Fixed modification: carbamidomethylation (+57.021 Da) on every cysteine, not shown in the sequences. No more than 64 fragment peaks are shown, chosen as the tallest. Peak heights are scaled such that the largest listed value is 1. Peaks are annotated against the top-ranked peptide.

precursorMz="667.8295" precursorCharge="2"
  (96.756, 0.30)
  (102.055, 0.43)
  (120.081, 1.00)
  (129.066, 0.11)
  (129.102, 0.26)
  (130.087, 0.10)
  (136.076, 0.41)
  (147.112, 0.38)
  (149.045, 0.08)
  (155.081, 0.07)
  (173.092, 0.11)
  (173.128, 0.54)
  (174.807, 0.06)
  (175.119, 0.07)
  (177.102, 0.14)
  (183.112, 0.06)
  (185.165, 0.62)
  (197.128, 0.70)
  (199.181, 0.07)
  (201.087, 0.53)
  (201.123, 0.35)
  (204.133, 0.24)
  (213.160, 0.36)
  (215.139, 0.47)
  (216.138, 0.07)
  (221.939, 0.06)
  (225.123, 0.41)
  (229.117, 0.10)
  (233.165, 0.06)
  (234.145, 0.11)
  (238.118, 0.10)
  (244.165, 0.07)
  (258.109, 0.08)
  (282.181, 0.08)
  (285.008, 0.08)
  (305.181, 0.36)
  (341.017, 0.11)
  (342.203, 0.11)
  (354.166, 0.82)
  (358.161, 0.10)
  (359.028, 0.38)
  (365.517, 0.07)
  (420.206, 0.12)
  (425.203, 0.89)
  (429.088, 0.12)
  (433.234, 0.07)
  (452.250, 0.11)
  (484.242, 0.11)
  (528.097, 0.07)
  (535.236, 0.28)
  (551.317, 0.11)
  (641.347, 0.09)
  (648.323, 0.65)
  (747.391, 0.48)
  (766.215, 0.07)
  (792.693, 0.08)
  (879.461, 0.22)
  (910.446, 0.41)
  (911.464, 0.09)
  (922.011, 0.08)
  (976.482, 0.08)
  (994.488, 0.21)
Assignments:
- y1, 147.112
- y2, 234.145
- y3, 305.181
- y4, 420.206
- y5, 535.236
- y6, 648.323
- y7, 747.391
- y8, 910.446
- b2, 225.123
- b3, 354.166
- b4, 425.203
- y1-H2O, 129.102
- y1-NH3, 130.087
- a2, 197.128
- int(EA-CO), 173.092
- int(EA), 201.087
- int(ID-CO), 201.123
- int(ID), 229.117
- E immonium, 102.055
- Y immonium, 136.076
ID: (-17.03)-QIEAYVIDDASK [secure]
Modifications: cyclisation to pyroglutamate on the N-terminus; Molecular formula: C59H91N13O22; Matched intensity: 53%; Bonds covered: 10 of 11; Precursor neutral mass: 1333.644 Da; Residues whose order the peaks leave open: Q1-I2
Another precursor seems to contribute: IVEVEAPGTLDGGDVVFTGK (3+), giving y2 204.133, b2 213.160, b3 342.203, y4 452.250, y5 551.317, b6 641.347, y9 879.461, y10 994.488

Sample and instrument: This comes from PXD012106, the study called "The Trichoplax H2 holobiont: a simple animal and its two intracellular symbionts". This one is from Trichoplax sp. H2. Sample conditions: material: whole animals. The protease used was trypsin. Spectra were recorded on Q Exactive using HCD fragmentation.